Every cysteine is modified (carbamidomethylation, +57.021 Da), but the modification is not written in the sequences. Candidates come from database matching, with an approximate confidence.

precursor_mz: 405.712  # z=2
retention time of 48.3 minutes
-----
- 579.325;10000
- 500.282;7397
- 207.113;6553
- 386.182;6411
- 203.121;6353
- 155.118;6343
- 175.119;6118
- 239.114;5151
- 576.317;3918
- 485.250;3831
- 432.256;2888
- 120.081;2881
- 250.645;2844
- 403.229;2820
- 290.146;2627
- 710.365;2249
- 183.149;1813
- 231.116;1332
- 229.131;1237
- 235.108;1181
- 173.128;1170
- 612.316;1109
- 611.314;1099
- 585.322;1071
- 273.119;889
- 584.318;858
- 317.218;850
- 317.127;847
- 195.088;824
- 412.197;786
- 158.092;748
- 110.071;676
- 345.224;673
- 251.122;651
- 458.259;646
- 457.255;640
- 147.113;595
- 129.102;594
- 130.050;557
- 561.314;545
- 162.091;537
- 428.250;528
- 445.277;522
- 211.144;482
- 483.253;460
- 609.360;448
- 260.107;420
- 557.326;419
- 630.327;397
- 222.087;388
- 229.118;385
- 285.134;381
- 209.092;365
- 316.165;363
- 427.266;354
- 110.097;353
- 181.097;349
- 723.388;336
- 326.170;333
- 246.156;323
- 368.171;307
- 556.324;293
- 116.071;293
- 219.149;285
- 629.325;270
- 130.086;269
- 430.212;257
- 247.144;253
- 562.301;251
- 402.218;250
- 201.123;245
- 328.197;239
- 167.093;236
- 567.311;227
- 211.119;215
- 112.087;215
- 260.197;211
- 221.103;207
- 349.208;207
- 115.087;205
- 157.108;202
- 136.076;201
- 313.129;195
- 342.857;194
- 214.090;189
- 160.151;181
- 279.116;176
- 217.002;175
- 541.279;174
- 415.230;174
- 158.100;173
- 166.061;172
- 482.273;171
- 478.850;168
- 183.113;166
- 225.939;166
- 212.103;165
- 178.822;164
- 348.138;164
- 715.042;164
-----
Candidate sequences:
1. SFMQGLK [0.99]
Modifications: none | From protein: N-terminal acetyltransferase (A0A0F7SQ76) | Measured neutral mass: 809.409 Da
Explained peaks:
147.113,y1
260.197,y2
317.218,y3
445.277,y4
576.317,y5
723.388,y6
235.108,b2
129.102,y1-H2O
130.086,y1-NH3
427.266,y4-H2O
428.250,y4-NH3
348.138,b3-H2O
207.113,a2
120.081,immonium F

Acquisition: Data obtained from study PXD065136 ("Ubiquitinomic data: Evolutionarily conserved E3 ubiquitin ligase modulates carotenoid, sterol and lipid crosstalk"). Biological source: Phaffia rhodozyma. Sample details: strain: CBS 6938; material: cells; time: 12 h culture; extract: K-ε-GG ubiquitin remnant peptide enrichment. The proteins underwent trypsin digestion. Instrument: Q Exactive HF-X, HCD.